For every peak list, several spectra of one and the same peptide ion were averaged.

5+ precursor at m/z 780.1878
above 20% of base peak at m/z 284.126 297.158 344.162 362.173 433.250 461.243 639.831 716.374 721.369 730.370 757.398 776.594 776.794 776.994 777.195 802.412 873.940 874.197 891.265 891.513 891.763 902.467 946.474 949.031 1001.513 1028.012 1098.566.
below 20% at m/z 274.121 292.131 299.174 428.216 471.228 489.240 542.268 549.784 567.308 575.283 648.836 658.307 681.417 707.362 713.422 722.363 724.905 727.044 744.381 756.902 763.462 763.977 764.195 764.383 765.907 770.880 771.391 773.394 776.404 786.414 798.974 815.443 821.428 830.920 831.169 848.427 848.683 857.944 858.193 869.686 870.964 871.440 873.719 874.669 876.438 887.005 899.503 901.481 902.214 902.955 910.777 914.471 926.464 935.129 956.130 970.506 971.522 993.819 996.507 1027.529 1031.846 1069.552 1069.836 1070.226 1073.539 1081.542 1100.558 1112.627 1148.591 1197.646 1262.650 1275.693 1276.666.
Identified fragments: 274.12 [b_2-H2O] | 292.13 [b_2] | 489.24 [b_4-NH3] | 721.37 [y_12 2+] | 724.91 [y_13-CH4SO 2+] | 756.90 [y_13 2+] | 776.59 [precursor-H2O 5+] | 776.79 [precursor-NH3 5+] | 776.99 [precursor-NH3 5+ 13C] | 777.20 [precursor-NH3 5+ 13C2] | 821.43 [y_14 2+] | 848.43 [b_21 3+] | 857.94 [b_14 2+] | 870.96 [y_15-CH4SO 2+] | 901.48 [b_8-NH3] | 902.96 [y_15 2+] | 914.47 [y_16-CH4SO 2+] | 935.13 [b_23 3+] | 946.47 [y_16 2+] | 956.13 [y_23 3+] | 993.82 [y_24 3+] | 996.51 [b_25 3+] | 1028.01 [y_17 2+] | 1069.84 [y_26 3+]
Plausible peptides: {"QYITALN(deam)IIHYMHDKYSYEASLM(ox)ALHDRDVIR": "90%"}
PTMs: deamidation on N7 and oxidation on M23
Chemical formula: C174H266N46O52S2
Calculated mass: 3895.9026 Da
Intensity explained: 24%
Bond coverage: 14 of 31
Organism: Escherichia coli
Residues whose order the peaks leave open: Q1-Y2, I3-L6, N7-I8, H10-D14, L22-M23, A24-L25, H26-R32

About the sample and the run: Organism: Escherichia coli. The peptide ions were fragmented by HCD.